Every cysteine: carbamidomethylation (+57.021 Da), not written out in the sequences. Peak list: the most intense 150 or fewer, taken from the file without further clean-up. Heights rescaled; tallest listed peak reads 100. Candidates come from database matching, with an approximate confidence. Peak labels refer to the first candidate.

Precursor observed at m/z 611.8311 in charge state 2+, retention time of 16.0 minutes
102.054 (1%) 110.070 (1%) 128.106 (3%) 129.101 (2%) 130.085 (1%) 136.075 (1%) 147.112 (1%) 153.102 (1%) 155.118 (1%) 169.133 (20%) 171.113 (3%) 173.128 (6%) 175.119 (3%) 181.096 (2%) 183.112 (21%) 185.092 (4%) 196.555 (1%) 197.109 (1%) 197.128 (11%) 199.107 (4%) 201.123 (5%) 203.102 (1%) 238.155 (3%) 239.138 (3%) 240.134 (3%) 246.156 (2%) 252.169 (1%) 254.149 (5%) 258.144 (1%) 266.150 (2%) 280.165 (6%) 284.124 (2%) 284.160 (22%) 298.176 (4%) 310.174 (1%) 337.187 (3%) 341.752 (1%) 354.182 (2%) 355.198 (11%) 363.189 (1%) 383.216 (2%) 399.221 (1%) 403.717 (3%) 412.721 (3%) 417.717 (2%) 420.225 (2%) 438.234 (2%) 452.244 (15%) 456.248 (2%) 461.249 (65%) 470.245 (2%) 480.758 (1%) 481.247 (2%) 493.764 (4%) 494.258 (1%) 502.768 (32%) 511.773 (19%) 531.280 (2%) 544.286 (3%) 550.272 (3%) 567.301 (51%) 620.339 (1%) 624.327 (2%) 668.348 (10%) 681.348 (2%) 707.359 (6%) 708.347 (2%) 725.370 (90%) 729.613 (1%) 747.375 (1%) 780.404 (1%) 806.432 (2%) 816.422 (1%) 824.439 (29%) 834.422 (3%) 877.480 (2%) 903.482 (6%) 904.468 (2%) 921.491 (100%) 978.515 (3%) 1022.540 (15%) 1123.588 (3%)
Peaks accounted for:
* 110.070 = imm H
* 169.133 = int(PV-CO)
* 171.113 = int(TP-CO)
* 173.128 = a2
* 175.119 = y1
* 181.096 = int(TP-H2O)
* 183.112 = b2-H2O
* 185.092 = int(PS)
* 197.128 = int(PV)
* 199.107 = int(TP)
* 201.123 = b2
* 203.102 = int(TT)
* 240.134 = int(VGT-H2O)
* 246.156 = y2
* 254.149 = int(PVG)
* 258.144 = int(VGT)
* 280.165 = int(TPV-H2O)
* 284.160 = b3-H2O
* 298.176 = int(TPV)
* 354.182 = y7-H2O^2+
* 355.198 = int(TPVG)
* 363.189 = y7^2+
* 383.216 = y3
* 399.221 = b4
* 403.717 = y8-H2O^2+
* 412.721 = y8^2+
* 461.249 = y9^2+
* 470.245 = y4
* 502.768 = y10-H2O^2+
* 511.773 = y10^2+
* 550.272 = y5-NH3
* 567.301 = y5
* 668.348 = y6
* 707.359 = y7-H2O
* 708.347 = y7-NH3
* 725.370 = y7
* 806.432 = y8-H2O
* 824.439 = y8
* 903.482 = y9-H2O
* 904.468 = y9-NH3
* 921.491 = y9
* 1022.540 = y10
* 1123.588 = y11
Top hit: VTTPVGTPSHAR (firm, 99%)
PTMs: none
Calculated mass: 1221.6466 Da
Precursor error: +0.9 ppm
From protein: Rhoptry neck protein RON8 (RON8, S8F1T4)
Residues: 2640-2651
Precursor neutral mass: 1221.648 Da
Order not fixed by the main ion series: none

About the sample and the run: The biological source of the sample is Toxoplasma gondii ME49. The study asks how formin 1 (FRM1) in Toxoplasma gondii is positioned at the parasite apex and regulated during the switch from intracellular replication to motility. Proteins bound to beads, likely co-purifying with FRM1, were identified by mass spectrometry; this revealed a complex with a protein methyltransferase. Experimental condition: strain: ME49; extract: in-gel tryptic digest. Proteins were cut into peptides with trypsin. The mass spectrometer used for acquisition was Orbitrap Eclipse.